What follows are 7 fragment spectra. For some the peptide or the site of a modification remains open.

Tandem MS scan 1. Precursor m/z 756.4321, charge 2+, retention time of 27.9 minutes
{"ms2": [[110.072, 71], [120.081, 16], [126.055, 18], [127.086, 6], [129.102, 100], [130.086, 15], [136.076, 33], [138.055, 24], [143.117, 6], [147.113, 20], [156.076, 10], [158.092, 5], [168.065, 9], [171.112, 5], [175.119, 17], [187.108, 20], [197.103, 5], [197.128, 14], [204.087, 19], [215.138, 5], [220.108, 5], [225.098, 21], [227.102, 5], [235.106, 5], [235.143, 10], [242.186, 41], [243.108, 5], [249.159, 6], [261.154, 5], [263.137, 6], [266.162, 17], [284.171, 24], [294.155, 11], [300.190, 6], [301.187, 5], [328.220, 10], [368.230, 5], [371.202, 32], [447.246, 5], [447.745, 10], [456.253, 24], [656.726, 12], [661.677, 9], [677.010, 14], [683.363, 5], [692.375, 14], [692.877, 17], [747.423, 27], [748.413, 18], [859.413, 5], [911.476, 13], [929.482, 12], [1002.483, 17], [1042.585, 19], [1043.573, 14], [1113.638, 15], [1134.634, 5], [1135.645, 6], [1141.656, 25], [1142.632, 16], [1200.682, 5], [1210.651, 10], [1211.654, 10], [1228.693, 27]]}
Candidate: (+57.02)-RLESIATTLVSHK
Confidence: 35%
Other candidates: none of these 65%
Peak labels:
y1-H2O+ 129.10
imm. H 110.07
y3+ 371.20
precursor-H2O++ 747.42
b11+ 1228.69
b10+ 1141.66
y2+ 284.17
b3+ 456.25
y1+ 147.11
b9+ 1042.59
y2-H2O+ 266.16
y1-NH3+ 130.09
b11-NH3+ 1211.65
LVS internal 300.19

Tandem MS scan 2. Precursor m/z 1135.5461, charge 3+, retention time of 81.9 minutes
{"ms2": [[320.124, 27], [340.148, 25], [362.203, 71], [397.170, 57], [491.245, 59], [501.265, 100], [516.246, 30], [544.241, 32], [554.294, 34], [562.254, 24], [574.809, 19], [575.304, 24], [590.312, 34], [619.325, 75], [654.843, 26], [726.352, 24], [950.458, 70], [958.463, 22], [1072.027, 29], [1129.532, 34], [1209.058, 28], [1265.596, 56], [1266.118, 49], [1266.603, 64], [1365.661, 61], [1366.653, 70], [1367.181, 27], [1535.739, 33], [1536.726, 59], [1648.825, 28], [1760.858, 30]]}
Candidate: ELDGFLSILC(+57.02)NNLHELQEN(+0.98)TIC(+57.02)SLVESQK
Confidence: 55%
Other candidates: ELDGFLSILC(+57.02)NN(+0.98)LHELQENTIC(+57.02)SLVESQK 15%; ELDGFLSILC(+57.02)NNLHELQ(+0.98)ENTIC(+57.02)SLVESQK 10%; none of these 20%
The site of the modification is ambiguous.
Organism: Homo sapiens
Peak labels (top candidate):
y3+ 362.20
y8+ 950.46
y23++ 1365.66
y4+ 491.25
y13+ 1536.73
b4-H2O+ 397.17
y21++ 1265.60
y5+ 590.31
precursor-H2O+++ 1129.53
b5-H2O+ 544.24
y15-H2O+ 1760.86
y18++ 1072.03
y20++ 1209.06
DGF internal 320.12
b3-H2O+ 340.15
b5+ 562.25
y16++ 958.46

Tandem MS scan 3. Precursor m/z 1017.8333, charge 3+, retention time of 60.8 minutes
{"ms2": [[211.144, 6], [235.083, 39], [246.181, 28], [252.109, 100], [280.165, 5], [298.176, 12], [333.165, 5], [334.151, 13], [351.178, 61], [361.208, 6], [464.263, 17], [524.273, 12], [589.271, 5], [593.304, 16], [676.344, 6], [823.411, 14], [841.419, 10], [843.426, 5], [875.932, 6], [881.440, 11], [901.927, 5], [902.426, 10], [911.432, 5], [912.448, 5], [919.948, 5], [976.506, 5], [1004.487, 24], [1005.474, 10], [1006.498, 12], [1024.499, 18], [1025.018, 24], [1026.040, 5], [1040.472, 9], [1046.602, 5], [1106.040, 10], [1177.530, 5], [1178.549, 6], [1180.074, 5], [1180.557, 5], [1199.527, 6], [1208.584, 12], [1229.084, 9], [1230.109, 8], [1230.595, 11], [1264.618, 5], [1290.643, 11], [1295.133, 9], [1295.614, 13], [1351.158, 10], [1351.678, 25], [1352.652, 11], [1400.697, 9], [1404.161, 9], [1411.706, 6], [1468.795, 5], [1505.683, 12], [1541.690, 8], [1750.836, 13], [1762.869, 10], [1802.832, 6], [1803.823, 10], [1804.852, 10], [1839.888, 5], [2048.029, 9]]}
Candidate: NHVLETFYPISPIIDLHEC(+57.02)NIYDVK with a sodium ion in place of a proton (+21.982 Da) (unlocalised)
Confidence: 90%
Organism: Homo sapiens
Peak labels:
b2+ 252.11
b3+ 351.18
b2-NH3+ 235.08
y2+ 246.18
b8+ 1004.49
y17++ 1024.50
b4+ 464.26
b5+ 593.30
b7-H2O+ 823.41
b3-NH3+ 334.15
y14+ 1750.84
PIS internal 298.18
y4+ 524.27
b15++ 881.44
y18++ 1106.04
b7+ 841.42
y22++ 1351.16
y8+ 1040.47
y23++ 1400.70
y17+ 2048.03
y20++ 1230.11
y3+ 361.21
b6-H2O+ 676.34
PI internal 211.14
y14++ 875.93
y7+ 911.43
y9+ 1177.53
PIS-H2O internal 280.17
y9++ 589.27
b3-H2O+ 333.17
b21++ 1264.62

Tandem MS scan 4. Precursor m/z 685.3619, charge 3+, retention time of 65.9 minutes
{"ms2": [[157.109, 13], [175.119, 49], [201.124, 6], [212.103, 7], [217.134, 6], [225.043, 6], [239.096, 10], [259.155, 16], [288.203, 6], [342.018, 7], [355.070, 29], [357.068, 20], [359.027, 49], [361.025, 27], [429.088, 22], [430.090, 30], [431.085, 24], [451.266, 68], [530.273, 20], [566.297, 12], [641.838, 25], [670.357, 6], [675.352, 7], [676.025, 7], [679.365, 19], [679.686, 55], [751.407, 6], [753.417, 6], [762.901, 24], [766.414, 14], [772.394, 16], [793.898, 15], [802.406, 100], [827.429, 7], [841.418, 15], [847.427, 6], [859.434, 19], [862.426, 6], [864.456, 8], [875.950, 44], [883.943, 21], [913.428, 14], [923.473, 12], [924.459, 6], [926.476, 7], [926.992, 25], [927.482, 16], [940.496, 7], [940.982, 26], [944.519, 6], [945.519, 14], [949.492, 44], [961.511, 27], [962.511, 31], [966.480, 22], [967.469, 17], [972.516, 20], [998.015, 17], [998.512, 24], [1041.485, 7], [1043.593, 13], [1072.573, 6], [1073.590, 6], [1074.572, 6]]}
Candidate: unassigned

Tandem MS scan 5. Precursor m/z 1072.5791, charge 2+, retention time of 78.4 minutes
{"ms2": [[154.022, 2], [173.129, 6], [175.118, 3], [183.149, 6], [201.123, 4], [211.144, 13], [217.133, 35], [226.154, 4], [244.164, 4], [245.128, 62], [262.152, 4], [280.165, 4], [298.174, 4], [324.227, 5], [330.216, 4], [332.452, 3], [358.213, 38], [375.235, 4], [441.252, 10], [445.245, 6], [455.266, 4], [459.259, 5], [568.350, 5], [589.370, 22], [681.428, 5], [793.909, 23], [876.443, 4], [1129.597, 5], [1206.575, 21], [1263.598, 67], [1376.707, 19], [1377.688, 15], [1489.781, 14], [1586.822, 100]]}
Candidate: TVPFLPLLGGC(+57.02)ID(+57.02)DTILSR
Confidence: 35%
Other candidates: TVPFLPLLGGC(+57.02)IDD(+57.02)TILSR 35%; none of these 30%
The site of the modification is ambiguous.
Peak labels (top candidate):
y14+ 1586.82
y11+ 1263.60
y2-NH3+ 245.13
y3-NH3+ 358.21
y14++ 793.91
y5+ 589.37
y10+ 1206.58
y12+ 1376.71
y13+ 1489.78
LP internal 211.14
b4+ 445.25
a2+ 173.13
LP-CO internal 183.15
PFLPL internal 568.35
LPL internal 324.23
y3+ 375.24
y7+ 876.44
b3-H2O+ 280.17
PFLP internal 455.27
y2+ 262.15
b3+ 298.17
b2+ 201.12
y1+ 175.12

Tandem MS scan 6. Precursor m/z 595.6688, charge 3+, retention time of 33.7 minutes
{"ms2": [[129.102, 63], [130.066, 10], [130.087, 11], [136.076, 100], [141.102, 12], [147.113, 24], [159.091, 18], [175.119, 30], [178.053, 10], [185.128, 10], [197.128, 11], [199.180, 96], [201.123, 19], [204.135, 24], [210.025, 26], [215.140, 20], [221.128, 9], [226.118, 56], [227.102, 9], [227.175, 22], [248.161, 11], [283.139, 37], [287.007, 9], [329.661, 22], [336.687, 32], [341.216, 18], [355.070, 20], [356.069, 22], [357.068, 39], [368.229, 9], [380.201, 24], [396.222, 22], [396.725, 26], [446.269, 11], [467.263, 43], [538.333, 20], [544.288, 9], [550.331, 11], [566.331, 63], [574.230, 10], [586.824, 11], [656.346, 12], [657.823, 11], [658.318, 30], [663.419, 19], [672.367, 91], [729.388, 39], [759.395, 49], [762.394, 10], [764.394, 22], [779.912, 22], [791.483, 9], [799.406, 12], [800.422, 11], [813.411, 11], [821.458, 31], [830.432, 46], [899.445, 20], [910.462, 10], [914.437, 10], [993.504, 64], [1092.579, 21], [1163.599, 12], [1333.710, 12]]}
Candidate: LLPQGLAVYASPENK(+57.02)K
Confidence: 70%
Other candidates: none of these 30%
Peak labels:
imm. Y 136.08
a2+ 199.18
y5+ 672.37
y8+ 993.50
y1-H2O+ 129.10
PQGLAV internal 566.33
y6+ 759.40
y7+ 830.43
PQGLA internal 467.26
PQG internal 283.14
y5++ 336.69
y1+ 147.11
y6++ 380.20
y14++ 779.91
LPQG internal 396.22
b2+ 227.18
y9+ 1092.58
GLAV internal 341.22
y10+ 1163.60
y12+ 1333.71
y7-NH3+ 813.41
y1-NH3+ 130.09
y3+ 446.27

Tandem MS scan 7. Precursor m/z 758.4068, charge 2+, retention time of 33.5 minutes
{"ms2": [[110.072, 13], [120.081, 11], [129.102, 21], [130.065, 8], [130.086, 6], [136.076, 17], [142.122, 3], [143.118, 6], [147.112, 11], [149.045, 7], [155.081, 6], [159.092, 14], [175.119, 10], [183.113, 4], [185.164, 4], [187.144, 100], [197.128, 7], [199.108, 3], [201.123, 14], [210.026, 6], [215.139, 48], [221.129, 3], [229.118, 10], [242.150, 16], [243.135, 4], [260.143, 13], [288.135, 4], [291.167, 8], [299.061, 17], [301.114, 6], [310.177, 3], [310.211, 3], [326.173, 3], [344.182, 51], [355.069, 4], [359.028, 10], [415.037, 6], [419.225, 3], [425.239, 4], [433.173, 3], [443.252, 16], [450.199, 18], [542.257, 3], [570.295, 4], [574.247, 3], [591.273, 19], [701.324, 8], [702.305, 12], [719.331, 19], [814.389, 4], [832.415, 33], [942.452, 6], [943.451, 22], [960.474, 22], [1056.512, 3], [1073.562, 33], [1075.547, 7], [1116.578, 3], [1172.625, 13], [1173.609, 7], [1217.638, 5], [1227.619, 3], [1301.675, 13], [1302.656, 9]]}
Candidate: TIEVLQLQD(+57.02)QGSK
Confidence: 90%
Formula: C64H110N18O24; Monoisotopic mass: 1514.7940 Da; Backbone bonds with an ion: 10 of 12; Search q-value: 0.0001; Organism: Homo sapiens
Peak labels:
a2+ 187.14
b3+ 344.18
b2+ 215.14
y7+ 832.42
y9+ 1073.56
y8-NH3+ 943.45
y8+ 960.47
y1-H2O+ 129.10
y6+ 719.33
y5+ 591.27
LQ internal 242.15
b4+ 443.25
EV-CO internal 201.12
y10+ 1172.63
y11+ 1301.68
y6-NH3+ 702.31
y1+ 147.11
EV internal 229.12
y3+ 291.17
y6-H2O+ 701.32
b2-H2O+ 197.13
QD(+57.02) internal 301.11
y1-NH3+ 130.09
IE internal 243.14
b4-H2O+ 425.24
QLQD(+57.02) internal 542.26
y4+ 419.23
y5-NH3+ 574.25
b3-H2O+ 326.17

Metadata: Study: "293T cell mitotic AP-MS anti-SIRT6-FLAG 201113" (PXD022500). Organism of origin: Homo sapiens. The study asks how SIRT6 and the anaphase-promoting complex (APC/C) regulate each other during mitosis. HEK293T cells stably expressing FLAG-tagged SIRT6 or an empty vector were arrested in mitosis with paclitaxel, and anti-FLAG immunoprecipitates were analysed by affinity purification mass spectrometry to find SIRT6 interaction partners. Paclitaxel-arrested 293T cells lysed, anti-FLAG immunoprecipitation, SDS-PAGE, in-gel tryptic digestion; nano-LC C18 120 min gradient, Q Exactive HF-X DDA, ion trap CID MS/MS; Sequest HT/Proteome Discoverer and SAINT scoring. Sample details: strain: HEK293T; material: cells; treatment: paclitaxel (mitotic arrest); time: mitosis; medium: DMEM with 10% fetal bovine serum; extract: anti-FLAG immunoprecipitation, in-gel digest. The proteins underwent trypsin digestion. Precursors were fragmented using HCD.